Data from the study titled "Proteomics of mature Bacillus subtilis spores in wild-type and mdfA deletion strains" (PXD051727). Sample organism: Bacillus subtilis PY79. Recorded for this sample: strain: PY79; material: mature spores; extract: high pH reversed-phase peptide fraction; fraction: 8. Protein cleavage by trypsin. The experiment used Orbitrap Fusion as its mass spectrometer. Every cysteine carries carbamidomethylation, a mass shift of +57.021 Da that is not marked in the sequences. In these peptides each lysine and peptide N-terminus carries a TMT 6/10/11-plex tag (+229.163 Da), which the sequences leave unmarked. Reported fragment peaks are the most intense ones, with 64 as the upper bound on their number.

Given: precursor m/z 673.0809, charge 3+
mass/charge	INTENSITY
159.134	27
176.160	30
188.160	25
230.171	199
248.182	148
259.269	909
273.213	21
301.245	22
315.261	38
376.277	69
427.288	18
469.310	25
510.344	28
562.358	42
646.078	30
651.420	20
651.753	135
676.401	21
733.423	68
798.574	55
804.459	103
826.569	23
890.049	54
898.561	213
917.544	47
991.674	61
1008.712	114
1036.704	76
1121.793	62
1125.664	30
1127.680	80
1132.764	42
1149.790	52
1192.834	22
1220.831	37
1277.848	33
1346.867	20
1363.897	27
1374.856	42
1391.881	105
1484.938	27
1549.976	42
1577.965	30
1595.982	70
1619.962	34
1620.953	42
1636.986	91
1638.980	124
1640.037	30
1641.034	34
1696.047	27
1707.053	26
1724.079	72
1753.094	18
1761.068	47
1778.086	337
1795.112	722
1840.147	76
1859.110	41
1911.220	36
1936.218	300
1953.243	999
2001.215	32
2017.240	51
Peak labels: y1 +K at 376.277; y2 +W at 562.358; y3 +N at 676.401; y4 +G at 733.423; y5 +A at 804.459; y6 +I at 917.544; y8 +PI at 1127.680; y9 +K at 1484.938; y10 +R at 1641.034; b2-CH4SO at 469.310; b3-CH4SO at 826.569; b5-CH4SO at 1036.704; b6-CH4SO at 1149.790; b7-CH4SO at 1220.831; b8-CH4SO at 1277.848; b10-CH4SO at 1577.965; precursor-CH4SO+++ at 651.753; precursor at 2017.240; whole tag at 230.171
Proposed peptides:
- M(ox)RKPIIAGNWK	0.90
Modified residues: oxidation on M1
Molecular formula: C84[13C]12H160N21[15N]3O20S
Monoisotopic mass: 2016.2275 Da
Mass error: -3.3 ppm
Explained intensity: 18%
Backbone bonds with an ion: 9 of 10
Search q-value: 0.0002
Residues the ladder does not order: P4-I5